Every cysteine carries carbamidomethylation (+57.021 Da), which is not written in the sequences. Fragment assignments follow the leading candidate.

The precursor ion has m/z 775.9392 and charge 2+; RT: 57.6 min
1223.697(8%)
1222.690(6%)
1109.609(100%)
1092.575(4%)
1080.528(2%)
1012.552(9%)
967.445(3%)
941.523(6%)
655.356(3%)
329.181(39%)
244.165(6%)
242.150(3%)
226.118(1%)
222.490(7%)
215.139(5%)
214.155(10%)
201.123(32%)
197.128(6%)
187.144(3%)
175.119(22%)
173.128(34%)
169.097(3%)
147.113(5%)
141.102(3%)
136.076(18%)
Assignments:
y1+: 175.12
y5+: 655.36
y8+: 941.52
y9+: 1012.55
y10+: 1109.61
y11+: 1222.69
b2+: 201.12
b3+: 329.18
y10-NH3+: 1092.58
a2+: 173.13
internal PA-CO: 141.10
internal PA: 169.10
internal QL-CO: 214.16
internal PAG: 226.12
internal QL: 242.15
immonium Y: 136.08
y11+ iso1: 1223.70
Rank 1: TVQLPAGTKYVAFR
P(correct): 0.99
Mass error: +1.4 ppm
Explained intensity: 89%
Backbone bonds with an ion: 7 of 13
Order not shown by the fragments: T1-V2, G7-K9, Y10-F13

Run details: The protease used was trypsin. Instrument = Q Exactive.